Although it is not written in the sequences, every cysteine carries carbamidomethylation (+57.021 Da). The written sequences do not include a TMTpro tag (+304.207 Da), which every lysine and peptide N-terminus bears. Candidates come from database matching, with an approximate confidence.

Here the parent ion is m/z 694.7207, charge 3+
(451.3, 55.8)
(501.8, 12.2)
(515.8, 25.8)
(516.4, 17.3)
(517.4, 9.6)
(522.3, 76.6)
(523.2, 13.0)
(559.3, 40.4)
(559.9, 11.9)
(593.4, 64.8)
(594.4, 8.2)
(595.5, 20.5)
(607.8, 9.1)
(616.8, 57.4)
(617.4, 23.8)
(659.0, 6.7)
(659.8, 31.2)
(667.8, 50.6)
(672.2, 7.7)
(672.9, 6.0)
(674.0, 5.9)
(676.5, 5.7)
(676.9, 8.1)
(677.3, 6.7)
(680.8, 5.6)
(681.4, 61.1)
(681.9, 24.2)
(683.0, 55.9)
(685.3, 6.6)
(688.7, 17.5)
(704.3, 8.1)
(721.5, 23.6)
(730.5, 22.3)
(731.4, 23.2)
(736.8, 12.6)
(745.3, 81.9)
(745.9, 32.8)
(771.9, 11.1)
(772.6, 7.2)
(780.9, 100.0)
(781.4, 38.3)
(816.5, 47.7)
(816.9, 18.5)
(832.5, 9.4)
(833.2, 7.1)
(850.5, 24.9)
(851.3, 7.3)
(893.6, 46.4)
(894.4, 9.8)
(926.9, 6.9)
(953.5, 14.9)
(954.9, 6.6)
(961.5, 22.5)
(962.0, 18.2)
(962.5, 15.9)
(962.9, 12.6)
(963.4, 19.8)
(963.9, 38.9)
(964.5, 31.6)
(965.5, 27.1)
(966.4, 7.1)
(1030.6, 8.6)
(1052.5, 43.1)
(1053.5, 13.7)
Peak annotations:
y_1	451.3
b_6 2+	515.8
y_2	522.3
y_2 isotope	523.2
b_7 2+	559.3
y_3	593.4
y_3 isotope	594.4
y_8 2+	595.5
b_8-H2O 2+	607.8
b_8 2+	616.8
y_9 2+	676.9
b_9 2+	681.4
parent-H2O 3+	688.7
y_4	721.5
b_4	730.5
b_10 2+	745.3
b_11-H2O 2+	771.9
b_11 2+	780.9
b_12 2+	816.5
y_5-H2O	832.5
y_12 2+	833.2
y_5	850.5
y_5 isotope	851.3
b_5	893.6
b_6	1030.6
y_7	1052.5
y_7 isotope	1053.5
Hits:
1. LVVNYHSDEQAAK: 0.99
Molecular formula: C80[13C]14H150N20[15N]4O28; Mass error: +0.0 ppm; Bond coverage: 10 of 12; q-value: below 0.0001; Protein: 3-oxoacyl-[acyl-carrier protein] reductase (KY5_3756, A0A291QBC6); Location: 36-48; Order not fixed by the main ion series: V2-N4

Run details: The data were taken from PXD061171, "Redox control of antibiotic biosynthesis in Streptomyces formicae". Sample species: Streptomyces formicae. Sample conditions: material: whole-cell biomass; medium: SFM agar; time: 5 days growth. enzyme=trypsin. Mass spectrometer Orbitrap Eclipse, fragmentation CID. MS2 resolution: low (0.5 m/z tolerance).